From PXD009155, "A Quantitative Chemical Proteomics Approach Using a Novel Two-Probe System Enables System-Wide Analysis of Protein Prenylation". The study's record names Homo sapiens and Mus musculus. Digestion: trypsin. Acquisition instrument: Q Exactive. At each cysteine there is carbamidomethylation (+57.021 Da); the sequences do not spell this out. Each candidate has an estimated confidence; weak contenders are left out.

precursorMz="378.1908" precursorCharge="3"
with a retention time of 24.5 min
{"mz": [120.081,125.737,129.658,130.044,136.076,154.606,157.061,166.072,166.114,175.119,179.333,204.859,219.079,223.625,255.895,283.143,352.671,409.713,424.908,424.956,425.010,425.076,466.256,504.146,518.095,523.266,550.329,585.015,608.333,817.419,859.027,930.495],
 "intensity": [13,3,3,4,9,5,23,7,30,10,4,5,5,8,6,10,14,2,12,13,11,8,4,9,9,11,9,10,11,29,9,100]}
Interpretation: SDLLEEDRR - 99%
Modifications: none
Monoisotopic mass: 1131.5520 Da
Mass error: -1.3 ppm
Explained intensity: 50%
Neutral mass: 1131.551 Da
Order taken from the database: none
Fragment ions:
175.12,y1 +R
166.11,y2^2 +R
223.63,y3^2 +D
352.67,y5^2 +EE
817.42,y6 +L
930.50,y7 +L
523.27,y8^2 +D